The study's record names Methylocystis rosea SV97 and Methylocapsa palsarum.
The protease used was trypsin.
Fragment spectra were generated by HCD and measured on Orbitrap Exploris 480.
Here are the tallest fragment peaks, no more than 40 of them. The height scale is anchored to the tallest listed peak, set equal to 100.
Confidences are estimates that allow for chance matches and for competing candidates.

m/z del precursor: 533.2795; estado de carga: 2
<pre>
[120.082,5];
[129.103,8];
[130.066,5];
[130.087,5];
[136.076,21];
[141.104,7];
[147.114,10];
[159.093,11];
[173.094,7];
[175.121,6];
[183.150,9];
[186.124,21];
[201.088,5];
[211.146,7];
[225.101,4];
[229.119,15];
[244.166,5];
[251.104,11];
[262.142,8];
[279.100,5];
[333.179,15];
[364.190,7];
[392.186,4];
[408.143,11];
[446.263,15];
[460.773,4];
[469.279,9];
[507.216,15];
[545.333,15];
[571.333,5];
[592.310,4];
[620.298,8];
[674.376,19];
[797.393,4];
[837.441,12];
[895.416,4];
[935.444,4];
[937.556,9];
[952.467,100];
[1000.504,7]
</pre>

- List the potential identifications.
  - IN(deam)YEVIADK, 99%

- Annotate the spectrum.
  {"y8": 952.467, "immonium Y": 136.076, "y6": 674.376, "y3": 333.179, "y5": 545.333, "b2": 229.119, "y4": 446.263, "internal-N(deam)YEV": 507.216, "y7": 837.441, "internal-N(deam)Y-28": 251.104, "internal-N(deam)YE": 408.143, "y1": 147.114, "y2": 262.142, "b5": 620.298, "y1-18": 129.103, "a3": 364.190, "y1-17": 130.087, "internal-N(deam)Y": 279.100, "y8-17": 935.444, "b3": 392.186}

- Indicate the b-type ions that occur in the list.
  b2, b3 and b5.

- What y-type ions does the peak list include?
  y1, y2, y3, y4, y5, y6, y7 and y8.

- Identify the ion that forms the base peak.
  m/z 952.467, ion y8, the last 8 residues (NYEVIADK), charge 1+.

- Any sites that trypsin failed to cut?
  No.